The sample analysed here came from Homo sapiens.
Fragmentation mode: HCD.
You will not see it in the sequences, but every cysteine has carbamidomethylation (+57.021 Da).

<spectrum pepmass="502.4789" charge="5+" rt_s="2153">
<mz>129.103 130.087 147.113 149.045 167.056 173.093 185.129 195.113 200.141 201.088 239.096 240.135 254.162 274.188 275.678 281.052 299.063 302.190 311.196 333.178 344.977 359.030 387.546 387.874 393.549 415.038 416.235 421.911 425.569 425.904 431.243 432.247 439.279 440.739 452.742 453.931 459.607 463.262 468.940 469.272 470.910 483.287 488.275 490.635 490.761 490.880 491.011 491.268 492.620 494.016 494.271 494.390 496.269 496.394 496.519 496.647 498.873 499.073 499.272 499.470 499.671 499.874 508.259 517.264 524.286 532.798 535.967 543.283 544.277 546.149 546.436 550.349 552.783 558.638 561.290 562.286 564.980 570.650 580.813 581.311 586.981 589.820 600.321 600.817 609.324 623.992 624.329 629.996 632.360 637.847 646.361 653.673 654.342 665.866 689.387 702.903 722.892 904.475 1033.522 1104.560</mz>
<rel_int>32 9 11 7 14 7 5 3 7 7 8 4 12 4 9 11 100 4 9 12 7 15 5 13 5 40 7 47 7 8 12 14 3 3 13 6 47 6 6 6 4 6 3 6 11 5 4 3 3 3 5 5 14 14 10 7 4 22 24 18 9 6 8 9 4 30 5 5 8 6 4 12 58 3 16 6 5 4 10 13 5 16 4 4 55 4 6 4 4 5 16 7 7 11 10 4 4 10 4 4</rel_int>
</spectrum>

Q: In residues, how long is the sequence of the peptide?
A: 23 amino acid residues.

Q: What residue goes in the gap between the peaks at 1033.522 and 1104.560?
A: The spacing comes out at 71.038. That corresponds to alanine (A), residue mass 71.037.

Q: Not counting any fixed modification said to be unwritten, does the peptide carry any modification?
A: The answer is no.

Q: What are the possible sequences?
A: PRPAKAEEGKNILAESQKEVGEK (0.99)

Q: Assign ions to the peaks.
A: y(1)-H2O (129.103), y(1)-NH3 (130.087), y(1) (147.113), AE-CO internal (173.093), LA internal (185.129), AK internal (200.141), AE internal (201.088), b(2) (254.162), b(5)++ (275.678), b(6)-H2O++ (302.190), b(6)++ (311.196), y(3) (333.178), b(11)+++ (393.549), b(12)+++ (431.243), y(4) (432.247), y(8)++ (452.742), b(13)+++ (468.940), b(13)+++ isotope (469.272), b(14)+++ (492.620), parent-H2O^5 (498.873), parent-NH3^5 (499.073), parent-NH3^5 isotope (499.272), parent-NH3^5 2nd isotope (499.470), parent-NH3^5 3rd isotope (499.671), y(9)-H2O++ (508.259), y(9)++ (517.264), b(10)-NH3++ (524.286), b(10)++ (532.798), y(5)-H2O (543.283), b(5) (550.349), y(10)++ (552.783), y(5) (561.290), b(11)-H2O++ (580.813), b(11)-NH3++ (581.311), y(16)+++ (586.981), b(11)++ (589.820), y(11)-H2O++ (600.321), y(11)-NH3++ (600.817), y(11)++ (609.324), y(17)+++ (629.996), b(12)-NH3++ (637.847), b(12)++ (646.361), y(18)+++ (653.673), y(12)++ (665.866), y(6) (689.387), b(13)++ (702.903), y(13)++ (722.892), y(8) (904.475), y(9) (1033.522), y(10) (1104.560)

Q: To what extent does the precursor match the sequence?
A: m/z (calc) = 502.4741; error = +9.5 ppm.

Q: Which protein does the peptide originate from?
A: Myosin light chain kinase 2, skeletal/cardiac muscle (MYLK2, Q9H1R3), residues 188 to 210.

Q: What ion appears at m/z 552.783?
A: The signal at m/z 552.783 is annotated y(10)++: the last 10 residues (AESQKEVGEK), charge 2+.